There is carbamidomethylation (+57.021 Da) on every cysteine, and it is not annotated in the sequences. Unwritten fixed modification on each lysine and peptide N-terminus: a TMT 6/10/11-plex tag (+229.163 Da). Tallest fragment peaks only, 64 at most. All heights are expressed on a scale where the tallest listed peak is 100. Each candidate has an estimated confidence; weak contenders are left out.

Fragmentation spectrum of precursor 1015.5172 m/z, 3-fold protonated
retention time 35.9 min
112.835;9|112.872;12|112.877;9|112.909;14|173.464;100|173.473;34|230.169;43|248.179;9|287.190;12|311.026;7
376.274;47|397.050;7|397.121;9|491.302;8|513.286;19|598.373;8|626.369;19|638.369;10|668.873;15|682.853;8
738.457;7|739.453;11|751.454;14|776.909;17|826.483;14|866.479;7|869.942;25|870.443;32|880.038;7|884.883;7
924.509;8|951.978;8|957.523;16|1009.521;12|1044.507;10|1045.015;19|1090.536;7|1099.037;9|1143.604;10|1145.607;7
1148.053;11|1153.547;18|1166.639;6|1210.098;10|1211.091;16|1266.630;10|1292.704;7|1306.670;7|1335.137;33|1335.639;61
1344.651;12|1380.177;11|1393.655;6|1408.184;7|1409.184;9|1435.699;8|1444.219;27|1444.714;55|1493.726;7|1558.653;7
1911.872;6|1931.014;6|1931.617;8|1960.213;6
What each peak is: tag ion 230.17; b1 287.19; y1 376.27; y2 491.30; b3 513.29; a4 598.37; b4 626.37; y3 638.37; y9^2+ 668.87; b5 739.45; y4 751.45; y11^2+ 776.91; b6 826.48; y5 866.48; y13^2+ 869.94; y13^2+ 13C 870.44; precursor-18^3+ 1009.52; y17^2+ 1153.55; y18^2+ 1210.10; y19^2+ 1266.63; b9 1306.67; b21^2+ 1335.14; b21^2+ 13C 1335.64
First choice: GPELLSM[Oxidation]WFGESESNIRDIFDK
Confidence: 0.55
Lower-ranked matches: GPELLSMW[Oxidation]FGESESNIRDIFDK - 0.40
Protein: Putative cell division control protein (CTHT_0027280, G0S6Y2); Species: Chaetomium thermophilum

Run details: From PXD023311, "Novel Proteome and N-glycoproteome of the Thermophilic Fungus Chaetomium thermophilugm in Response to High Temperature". Source organism: Thermochaetoides thermophila. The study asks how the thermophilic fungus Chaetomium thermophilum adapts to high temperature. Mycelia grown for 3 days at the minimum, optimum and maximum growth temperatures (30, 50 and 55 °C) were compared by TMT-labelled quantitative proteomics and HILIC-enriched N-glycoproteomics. Protease for the digest: trypsin. Acquired on Q Exactive Plus with HCD.